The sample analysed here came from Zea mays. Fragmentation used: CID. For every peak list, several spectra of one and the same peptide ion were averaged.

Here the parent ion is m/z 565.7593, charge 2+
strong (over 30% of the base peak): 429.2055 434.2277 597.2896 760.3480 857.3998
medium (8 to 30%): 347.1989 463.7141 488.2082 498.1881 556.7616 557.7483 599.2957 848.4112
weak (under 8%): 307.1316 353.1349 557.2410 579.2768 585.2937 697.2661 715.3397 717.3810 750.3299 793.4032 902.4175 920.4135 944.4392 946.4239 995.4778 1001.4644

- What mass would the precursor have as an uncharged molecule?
  A neutral mass of 1129.504 Da follows from (m/z − 1.00728) × 2.

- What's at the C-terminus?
  Arginine [R].

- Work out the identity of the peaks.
  347.1989 → y3 +TAR
434.2277 → y4 +S
597.2896 → y5 +Y
760.3480 → y6 +Y
857.3998 → y7 +P
429.2055 → y7^2
944.4392 → y8 +S
1001.4644 → y9 +G
697.2661 → b6
579.2768 → y5-H2O
463.7141 → y8-H2O^2
353.1349 → b4-H2O
557.2410 → precursor-NH3^2

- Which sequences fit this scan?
  - EGSPYYSTAR (0.99)

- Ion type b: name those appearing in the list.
  b6.

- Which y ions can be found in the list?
  y3, y4, y5, y6, y7, y8 and y9.

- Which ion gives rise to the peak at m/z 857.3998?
  Identity of m/z 857.3998: y7 - the last 7 residues (PYYSTAR), charge 1+.